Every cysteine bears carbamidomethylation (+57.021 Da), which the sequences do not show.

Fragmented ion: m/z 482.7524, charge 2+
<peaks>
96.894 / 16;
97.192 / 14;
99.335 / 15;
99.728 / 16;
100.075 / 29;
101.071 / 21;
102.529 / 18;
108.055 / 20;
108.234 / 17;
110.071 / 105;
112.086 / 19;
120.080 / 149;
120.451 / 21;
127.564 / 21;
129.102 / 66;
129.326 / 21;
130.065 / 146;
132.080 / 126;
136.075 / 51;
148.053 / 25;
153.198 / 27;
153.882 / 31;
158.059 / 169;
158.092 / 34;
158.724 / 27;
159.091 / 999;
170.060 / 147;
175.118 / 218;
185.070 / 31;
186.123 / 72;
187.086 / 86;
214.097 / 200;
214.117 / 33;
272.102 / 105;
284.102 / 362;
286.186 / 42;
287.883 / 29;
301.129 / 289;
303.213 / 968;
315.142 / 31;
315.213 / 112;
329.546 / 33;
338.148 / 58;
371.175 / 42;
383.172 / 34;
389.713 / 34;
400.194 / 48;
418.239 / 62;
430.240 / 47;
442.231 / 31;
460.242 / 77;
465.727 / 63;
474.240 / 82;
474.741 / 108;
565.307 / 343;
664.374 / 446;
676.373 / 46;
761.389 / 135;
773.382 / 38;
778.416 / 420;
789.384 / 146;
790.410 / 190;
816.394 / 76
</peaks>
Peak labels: immonium R-NH3 112.086 | immonium F 120.080 | y1-NH3+ 158.092 | immonium W 159.091 | y1+ 175.118 | int(NV-CO) 186.123 | int(NV) 214.117 | b2-NH3+ 284.102 | y2-NH3+ 286.186 | b2+ 301.129 | y2+ 303.213 | b3-NH3+ 383.172 | y6++ 389.713 | b3+ 400.194 | y3+ 418.239 | precursor-NH3++ 474.240 | y4+ 565.307 | y5+ 664.374 | y6-NH3+ 761.389 | y6+ 778.416
Candidates:
#1 WNVFDKR [almost certain]
Elemental formula: C45H65N13O11 | Error: -2.5 ppm | Bond coverage: 6 of 6 | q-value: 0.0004 | Protein's organism: Flavobacterium johnsoniae | Cleavage: one end was not made by the enzyme

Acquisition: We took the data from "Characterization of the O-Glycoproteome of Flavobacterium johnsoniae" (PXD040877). Material from Flavobacterium johnsoniae UW101 was analysed. Recorded for this sample: strain: UW101; extract: SDS-PAGE gel bands, trypsin digest. The digesting enzyme was trypsin. The measurements were made on Orbitrap Fusion Lumos.